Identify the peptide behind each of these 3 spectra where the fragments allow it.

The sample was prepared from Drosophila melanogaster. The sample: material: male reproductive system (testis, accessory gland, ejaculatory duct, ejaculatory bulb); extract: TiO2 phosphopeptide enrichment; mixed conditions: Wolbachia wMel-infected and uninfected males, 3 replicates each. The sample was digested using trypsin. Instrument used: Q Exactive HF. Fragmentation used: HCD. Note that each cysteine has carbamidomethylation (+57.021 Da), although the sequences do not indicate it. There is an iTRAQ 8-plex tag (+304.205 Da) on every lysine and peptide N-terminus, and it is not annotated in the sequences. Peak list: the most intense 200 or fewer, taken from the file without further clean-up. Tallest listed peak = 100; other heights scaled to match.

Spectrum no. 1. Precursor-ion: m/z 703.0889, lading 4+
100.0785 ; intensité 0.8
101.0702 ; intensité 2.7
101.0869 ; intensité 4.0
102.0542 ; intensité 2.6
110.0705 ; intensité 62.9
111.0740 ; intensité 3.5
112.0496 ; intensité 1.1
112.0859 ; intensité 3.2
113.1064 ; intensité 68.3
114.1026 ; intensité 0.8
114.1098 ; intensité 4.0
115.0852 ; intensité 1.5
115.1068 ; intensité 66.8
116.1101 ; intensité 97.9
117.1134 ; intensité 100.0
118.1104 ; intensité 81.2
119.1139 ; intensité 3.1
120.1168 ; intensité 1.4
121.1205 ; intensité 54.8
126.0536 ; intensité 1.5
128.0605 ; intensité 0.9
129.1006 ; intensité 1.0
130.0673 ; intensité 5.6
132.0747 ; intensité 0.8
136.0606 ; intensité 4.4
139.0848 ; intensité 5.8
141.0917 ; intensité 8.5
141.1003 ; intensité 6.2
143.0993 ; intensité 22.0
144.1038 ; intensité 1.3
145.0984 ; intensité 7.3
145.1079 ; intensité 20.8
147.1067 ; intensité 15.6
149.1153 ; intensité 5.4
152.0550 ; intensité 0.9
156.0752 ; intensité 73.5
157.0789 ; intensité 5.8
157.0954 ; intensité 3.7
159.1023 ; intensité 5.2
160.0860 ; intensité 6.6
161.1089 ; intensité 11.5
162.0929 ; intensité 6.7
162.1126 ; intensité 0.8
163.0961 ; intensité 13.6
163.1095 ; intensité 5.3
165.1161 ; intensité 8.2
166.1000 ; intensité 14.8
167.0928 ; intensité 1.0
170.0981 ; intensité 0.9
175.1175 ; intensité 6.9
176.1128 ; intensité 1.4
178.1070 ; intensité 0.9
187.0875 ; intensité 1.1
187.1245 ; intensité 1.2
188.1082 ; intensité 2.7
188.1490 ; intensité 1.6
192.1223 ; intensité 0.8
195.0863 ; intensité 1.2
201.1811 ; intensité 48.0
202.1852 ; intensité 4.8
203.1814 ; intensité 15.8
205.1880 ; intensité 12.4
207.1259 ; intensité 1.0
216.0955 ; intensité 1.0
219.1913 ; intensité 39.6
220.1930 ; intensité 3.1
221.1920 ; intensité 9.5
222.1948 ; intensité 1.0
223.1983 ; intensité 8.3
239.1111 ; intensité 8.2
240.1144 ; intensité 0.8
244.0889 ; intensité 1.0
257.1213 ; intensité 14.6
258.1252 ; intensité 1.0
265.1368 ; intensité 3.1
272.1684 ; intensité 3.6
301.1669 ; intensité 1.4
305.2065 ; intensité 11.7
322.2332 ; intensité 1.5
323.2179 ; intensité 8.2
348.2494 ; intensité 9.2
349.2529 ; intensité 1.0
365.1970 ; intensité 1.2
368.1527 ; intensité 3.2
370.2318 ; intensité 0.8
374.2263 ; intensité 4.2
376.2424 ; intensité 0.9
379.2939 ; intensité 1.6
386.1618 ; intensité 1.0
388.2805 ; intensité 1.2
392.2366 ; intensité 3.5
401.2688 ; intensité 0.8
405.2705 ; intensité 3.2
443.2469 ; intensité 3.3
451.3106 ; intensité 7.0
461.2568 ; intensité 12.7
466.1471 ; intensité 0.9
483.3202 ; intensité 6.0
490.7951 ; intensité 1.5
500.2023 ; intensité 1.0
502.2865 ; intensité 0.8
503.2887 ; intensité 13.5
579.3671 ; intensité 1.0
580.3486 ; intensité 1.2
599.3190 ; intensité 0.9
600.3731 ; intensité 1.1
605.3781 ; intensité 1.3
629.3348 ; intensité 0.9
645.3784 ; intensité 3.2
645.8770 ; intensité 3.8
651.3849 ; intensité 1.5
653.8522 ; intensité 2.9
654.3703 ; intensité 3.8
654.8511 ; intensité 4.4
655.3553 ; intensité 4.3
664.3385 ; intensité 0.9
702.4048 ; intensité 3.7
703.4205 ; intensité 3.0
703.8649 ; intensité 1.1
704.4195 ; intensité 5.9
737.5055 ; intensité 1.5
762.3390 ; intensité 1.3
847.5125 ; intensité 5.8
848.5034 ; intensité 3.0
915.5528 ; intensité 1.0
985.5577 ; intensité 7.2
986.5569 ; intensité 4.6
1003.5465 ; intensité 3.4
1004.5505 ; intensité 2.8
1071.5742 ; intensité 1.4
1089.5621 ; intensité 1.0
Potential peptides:
- KAGDAANKDEDS(ph)DNETH (prob. 0.90)
Modified residues: phosphorylation on S12; Calculated monoisotopic mass: 2808.3331 Da; Matched intensity: 56%; From protein: Proteasome subunit alpha type-3 (Prosalpha7, Q9V5C6); Observed mass: 2808.326 Da
Identified fragments: 102.05 (immonium E), 110.07 (immonium H), 111.07 (immonium H iso1), 113.11 (tag reporter), 114.10 (tag reporter), 114.11 (tag reporter), 115.11 (tag reporter), 116.11 (tag reporter), 117.11 (tag reporter), 118.11 (tag reporter), 119.11 (tag reporter), 120.12 (tag reporter), 121.12 (tag reporter), 156.08 (y1), 157.08 (y1 iso1), 239.11 (y2-H2O), 240.11 (y2-H2O iso1), 244.09 (internal AGD), 257.12 (y2), 258.13 (y2 iso1), 305.21 (whole tag), 368.15 (y3-H2O), 386.16 (y3), 490.80 (b4(2+)), 500.20 (y4), 737.51 (b1)

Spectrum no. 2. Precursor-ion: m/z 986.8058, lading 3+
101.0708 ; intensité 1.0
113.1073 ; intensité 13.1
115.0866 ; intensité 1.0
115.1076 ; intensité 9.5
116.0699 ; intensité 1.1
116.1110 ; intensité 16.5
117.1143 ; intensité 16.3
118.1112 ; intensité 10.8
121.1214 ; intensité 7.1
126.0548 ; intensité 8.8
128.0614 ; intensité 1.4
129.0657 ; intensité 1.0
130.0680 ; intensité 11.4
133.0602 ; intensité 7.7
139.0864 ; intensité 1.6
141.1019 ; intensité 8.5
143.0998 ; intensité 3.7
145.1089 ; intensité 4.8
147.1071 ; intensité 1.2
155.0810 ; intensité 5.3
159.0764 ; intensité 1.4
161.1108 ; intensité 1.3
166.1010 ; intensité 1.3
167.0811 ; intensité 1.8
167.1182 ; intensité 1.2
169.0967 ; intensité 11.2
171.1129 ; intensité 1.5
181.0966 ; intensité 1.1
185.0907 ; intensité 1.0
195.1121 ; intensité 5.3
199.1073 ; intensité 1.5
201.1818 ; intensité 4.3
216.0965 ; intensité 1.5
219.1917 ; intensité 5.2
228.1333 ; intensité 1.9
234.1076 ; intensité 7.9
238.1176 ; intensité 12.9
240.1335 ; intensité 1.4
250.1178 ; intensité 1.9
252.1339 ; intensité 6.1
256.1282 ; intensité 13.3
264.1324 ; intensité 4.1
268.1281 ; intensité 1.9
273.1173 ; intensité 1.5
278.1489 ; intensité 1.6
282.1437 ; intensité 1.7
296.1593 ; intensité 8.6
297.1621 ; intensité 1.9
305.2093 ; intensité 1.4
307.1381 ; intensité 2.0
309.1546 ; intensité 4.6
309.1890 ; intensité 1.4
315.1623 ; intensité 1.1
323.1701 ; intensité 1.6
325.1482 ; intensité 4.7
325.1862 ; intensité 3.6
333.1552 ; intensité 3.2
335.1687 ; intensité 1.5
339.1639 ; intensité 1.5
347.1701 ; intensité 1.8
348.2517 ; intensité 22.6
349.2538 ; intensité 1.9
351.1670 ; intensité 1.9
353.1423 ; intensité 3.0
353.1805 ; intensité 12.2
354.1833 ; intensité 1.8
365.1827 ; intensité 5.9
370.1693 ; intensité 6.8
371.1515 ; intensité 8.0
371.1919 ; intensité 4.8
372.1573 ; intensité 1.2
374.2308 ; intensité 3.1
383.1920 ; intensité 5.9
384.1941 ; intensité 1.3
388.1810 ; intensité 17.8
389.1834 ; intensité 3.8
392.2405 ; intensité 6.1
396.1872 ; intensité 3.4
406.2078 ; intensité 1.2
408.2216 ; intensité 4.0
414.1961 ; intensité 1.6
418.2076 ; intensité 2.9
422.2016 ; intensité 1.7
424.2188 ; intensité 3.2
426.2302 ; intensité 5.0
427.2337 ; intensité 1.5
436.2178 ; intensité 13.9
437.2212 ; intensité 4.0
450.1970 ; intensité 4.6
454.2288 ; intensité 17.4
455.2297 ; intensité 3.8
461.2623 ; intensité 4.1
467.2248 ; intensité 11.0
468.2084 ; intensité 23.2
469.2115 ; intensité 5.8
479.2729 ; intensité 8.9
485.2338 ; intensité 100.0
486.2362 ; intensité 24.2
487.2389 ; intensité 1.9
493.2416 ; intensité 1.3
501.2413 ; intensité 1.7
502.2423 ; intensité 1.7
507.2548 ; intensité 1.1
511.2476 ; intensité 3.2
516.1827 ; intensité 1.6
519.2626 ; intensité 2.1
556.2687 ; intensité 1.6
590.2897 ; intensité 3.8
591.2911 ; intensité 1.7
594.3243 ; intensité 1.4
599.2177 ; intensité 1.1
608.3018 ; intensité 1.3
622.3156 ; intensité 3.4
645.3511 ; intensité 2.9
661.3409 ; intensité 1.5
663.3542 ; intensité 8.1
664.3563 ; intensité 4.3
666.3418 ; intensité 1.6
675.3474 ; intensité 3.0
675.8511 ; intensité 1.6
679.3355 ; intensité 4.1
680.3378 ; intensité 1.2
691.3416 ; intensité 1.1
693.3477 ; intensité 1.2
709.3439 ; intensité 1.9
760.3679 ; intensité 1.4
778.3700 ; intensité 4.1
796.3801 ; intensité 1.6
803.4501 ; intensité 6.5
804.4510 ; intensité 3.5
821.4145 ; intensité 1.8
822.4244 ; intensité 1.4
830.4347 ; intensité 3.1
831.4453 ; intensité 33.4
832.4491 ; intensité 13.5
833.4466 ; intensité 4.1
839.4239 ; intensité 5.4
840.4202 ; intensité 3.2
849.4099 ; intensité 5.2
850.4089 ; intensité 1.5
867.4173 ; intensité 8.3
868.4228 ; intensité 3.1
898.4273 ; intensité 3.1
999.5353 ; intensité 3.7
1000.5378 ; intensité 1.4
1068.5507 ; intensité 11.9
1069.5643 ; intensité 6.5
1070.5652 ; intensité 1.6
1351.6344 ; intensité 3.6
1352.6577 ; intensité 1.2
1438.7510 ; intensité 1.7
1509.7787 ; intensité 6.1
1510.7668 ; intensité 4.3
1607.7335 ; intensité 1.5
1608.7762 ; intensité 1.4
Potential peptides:
- SSPSPAPAS(ph)PTTAAPPTSAPASSAPPGTN (prob. 0.70)
- SSPSPAPASPTT(ph)AAPPTSAPASSAPPGTN (prob. 0.10)
- SSPSPAPASPT(ph)TAAPPTSAPASSAPPGTN (prob. 0.10)
From protein: SD12752p (CG3950, Q3KN62); Observed mass: 2957.396 Da
Identified fragments for the leading candidate: 113.11 (tag reporter), 115.11 (tag reporter), 116.11 (tag reporter), 117.11 (tag reporter), 118.11 (tag reporter), 121.12 (tag reporter), 133.06 (y1), 141.10 (internal PA-CO), 155.08 (internal PG), 159.08 (internal SA), 167.08 (internal SP-H2O), 167.12 (internal PP-CO), 169.10 (internal PA), 171.11 (internal PT-CO), 181.10 (internal PT-H2O), 185.09 (internal SP), 195.11 (internal PP), 199.11 (internal PT), 216.10 (y2-H2O), 234.11 (y2), 238.12 (internal SPA-H2O), 240.13 (internal APA), 252.13 (internal PPG), 256.13 (internal SPA), 264.13 (internal PSP-H2O), 273.12 (y3-H2O), 278.15 (internal PPT-H2O), 282.14 (internal PSP), 296.16 (internal PPT), 297.16 (internal PPT iso1), 305.21 (whole tag), 323.17 (internal APPG), 353.18 (internal PSPA), 354.18 (internal PSPA iso1), 370.17 (y4-H2O), 371.15 (y4-NH3), 371.19 (internal PTTA), 372.16 (y4-NH3 iso1), 383.19 (internal PPTS), 384.19 (internal PPTS iso1), 388.18 (y4), 389.18 (y4 iso1), 392.24 (b1), 414.20 (internal PASSA), 454.23 (internal PPTSA), 455.23 (internal PPTSA iso1), 461.26 (b2-H2O), 467.22 (y5-H2O), 468.21 (y5-NH3), 469.21 (y5-NH3 iso1), 479.27 (b2), 485.23 (y5), 486.24 (y5 iso1), 487.24 (y5 iso2), 511.25 (internal PASSAP), 556.27 (y6), 645.35 (b4-H2O), 663.35 (b4), 664.36 (b4 iso1), 803.45 (a6), 804.45 (a6 iso1), 831.45 (b6), 832.45 (b6 iso1), 833.45 (b6 iso2), 898.43 (y10), 999.54 (b8), 1000.54 (b8 iso1), 1068.55 (b9-H3PO4), 1351.63 (y15), 1438.75 (b13-H3PO4), 1509.78 (b14-H3PO4), 1607.73 (b14)

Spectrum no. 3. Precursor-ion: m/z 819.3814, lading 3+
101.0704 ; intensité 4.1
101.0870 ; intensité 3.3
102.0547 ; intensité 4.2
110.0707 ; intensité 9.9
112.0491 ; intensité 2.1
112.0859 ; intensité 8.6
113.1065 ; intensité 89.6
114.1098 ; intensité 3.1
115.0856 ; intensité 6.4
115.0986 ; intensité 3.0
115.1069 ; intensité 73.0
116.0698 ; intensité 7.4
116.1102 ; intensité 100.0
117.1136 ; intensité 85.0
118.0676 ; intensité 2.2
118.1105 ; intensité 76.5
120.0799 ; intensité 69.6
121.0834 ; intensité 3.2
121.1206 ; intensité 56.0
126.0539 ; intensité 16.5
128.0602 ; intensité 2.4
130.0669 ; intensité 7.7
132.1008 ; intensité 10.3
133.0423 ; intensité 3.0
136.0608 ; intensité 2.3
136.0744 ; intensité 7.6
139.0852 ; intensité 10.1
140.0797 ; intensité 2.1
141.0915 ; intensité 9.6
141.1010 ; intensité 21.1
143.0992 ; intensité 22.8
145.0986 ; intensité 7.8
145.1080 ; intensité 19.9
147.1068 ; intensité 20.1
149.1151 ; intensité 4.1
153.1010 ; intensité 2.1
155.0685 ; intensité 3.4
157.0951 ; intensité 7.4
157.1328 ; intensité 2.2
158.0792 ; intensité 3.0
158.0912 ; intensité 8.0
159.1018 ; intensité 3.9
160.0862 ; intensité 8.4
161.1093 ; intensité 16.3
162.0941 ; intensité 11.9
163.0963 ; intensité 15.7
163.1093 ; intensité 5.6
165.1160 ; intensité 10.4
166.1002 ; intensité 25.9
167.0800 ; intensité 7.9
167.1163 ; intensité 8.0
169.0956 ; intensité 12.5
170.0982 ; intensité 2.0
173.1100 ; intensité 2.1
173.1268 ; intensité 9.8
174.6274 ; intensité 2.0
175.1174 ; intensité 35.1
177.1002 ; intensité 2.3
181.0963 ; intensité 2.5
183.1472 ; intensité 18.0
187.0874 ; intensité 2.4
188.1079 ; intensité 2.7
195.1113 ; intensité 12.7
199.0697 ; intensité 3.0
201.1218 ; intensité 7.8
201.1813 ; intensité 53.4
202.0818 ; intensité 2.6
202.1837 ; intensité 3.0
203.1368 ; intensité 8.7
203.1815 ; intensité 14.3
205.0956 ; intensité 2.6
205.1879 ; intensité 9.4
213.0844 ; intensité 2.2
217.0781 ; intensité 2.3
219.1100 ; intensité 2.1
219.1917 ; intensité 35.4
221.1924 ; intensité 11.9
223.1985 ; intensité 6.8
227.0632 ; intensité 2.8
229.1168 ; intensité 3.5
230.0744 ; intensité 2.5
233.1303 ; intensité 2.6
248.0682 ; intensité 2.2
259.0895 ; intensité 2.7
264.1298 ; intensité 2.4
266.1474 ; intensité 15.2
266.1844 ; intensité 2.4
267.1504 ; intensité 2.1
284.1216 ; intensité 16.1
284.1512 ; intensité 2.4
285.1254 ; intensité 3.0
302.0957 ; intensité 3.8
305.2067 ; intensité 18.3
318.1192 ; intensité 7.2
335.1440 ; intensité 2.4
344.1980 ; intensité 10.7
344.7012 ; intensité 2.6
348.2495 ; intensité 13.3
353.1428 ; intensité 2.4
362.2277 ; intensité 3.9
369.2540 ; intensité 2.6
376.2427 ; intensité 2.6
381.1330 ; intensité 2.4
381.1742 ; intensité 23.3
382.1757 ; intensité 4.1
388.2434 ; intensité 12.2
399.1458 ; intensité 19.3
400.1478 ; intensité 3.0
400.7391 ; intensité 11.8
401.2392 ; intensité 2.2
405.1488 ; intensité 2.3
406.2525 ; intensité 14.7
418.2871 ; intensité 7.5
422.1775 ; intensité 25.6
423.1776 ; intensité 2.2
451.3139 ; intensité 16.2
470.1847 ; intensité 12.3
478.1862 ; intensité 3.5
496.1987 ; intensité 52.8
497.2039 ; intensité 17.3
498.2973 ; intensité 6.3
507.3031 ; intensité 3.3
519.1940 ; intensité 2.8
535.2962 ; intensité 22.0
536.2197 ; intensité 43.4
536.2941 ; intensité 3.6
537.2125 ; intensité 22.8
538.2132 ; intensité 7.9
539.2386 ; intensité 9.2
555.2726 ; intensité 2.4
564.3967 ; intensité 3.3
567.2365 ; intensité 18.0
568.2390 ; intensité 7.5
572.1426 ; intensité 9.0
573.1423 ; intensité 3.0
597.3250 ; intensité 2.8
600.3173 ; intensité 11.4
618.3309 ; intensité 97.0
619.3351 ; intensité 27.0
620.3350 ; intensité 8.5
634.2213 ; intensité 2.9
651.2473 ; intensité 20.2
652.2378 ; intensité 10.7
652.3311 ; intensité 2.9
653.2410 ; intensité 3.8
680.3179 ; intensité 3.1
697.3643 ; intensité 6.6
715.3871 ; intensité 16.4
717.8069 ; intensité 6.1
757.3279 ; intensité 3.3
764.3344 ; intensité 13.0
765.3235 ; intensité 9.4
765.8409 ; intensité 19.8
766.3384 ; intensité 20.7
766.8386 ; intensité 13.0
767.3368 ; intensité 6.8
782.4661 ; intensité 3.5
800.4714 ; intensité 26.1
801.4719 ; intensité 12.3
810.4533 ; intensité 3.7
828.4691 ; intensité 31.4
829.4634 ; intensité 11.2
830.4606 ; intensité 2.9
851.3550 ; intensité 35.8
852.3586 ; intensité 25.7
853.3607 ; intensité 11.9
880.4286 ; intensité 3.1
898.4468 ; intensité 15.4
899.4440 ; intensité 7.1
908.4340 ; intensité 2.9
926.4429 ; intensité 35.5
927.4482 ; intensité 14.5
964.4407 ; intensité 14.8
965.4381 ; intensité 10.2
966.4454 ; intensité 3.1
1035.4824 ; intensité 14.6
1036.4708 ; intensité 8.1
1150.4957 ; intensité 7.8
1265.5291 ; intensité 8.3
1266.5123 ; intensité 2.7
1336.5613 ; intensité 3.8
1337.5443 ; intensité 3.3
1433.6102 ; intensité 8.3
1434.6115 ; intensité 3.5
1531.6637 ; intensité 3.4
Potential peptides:
- TET(ph)PIPPADDALSIDNSCR (prob. 0.99)
Modified residues: phosphorylation on T3; Calculated monoisotopic mass: 2455.1245 Da; Matched intensity: 59%; From protein: Isoform B of Microtubule-associated protein Jupiter (Jupiter, Q9I7K0-3); Observed mass: 2455.122 Da
Identified fragments: 102.05 (immonium E), 112.09 (immonium R-NH3), 113.11 (tag reporter), 114.11 (tag reporter), 115.11 (tag reporter), 116.11 (tag reporter), 117.11 (tag reporter), 118.11 (tag reporter), 121.12 (tag reporter), 133.04 (immonium C(cam)), 158.09 (y1-NH3), 175.12 (y1), 266.15 (internal PPA), 267.15 (internal PPA iso1), 284.12 (internal PAD), 285.13 (internal PAD iso1), 302.10 (internal ADD), 305.21 (whole tag), 318.12 (y2-NH3), 335.14 (y2), 381.17 (internal PPAD), 382.18 (internal PPAD iso1), 399.15 (internal PADD), 400.15 (internal PADD iso1), 405.15 (y3-NH3), 406.25 (b1), 422.18 (y3), 423.18 (y3 iso1), 470.18 (internal PADDA), 496.20 (internal PPADD), 497.20 (internal PPADD iso1), 507.30 (a2), 519.19 (y4-NH3), 535.30 (b2), 536.22 (y4), 567.24 (y10-NH3(2+)), 618.33 (b3-H3PO4), 619.34 (b3-H3PO4 iso1), 620.34 (b3-H3PO4 iso2), 634.22 (y5-NH3), 651.25 (y5), 715.39 (b4-H3PO4), 757.33 (y14-NH3(2+)), 764.33 (y6), 765.84 (y14(2+)), 766.34 (y14(2+) iso1), 766.84 (y14(2+) iso2), 767.34 (y14(2+) iso3), 828.47 (b5-H3PO4), 851.36 (y7), 852.36 (y7 iso1), 853.36 (y7 iso2), 898.45 (a5), 899.44 (a5 iso1), 908.43 (b5-H2O), 926.44 (b5), 927.45 (b5 iso1), 964.44 (y8), 965.44 (y8 iso1), 966.45 (y8 iso2), 1035.48 (y9), 1150.50 (y10), 1265.53 (y11), 1336.56 (y12), 1433.61 (y13), 1434.61 (y13 iso1)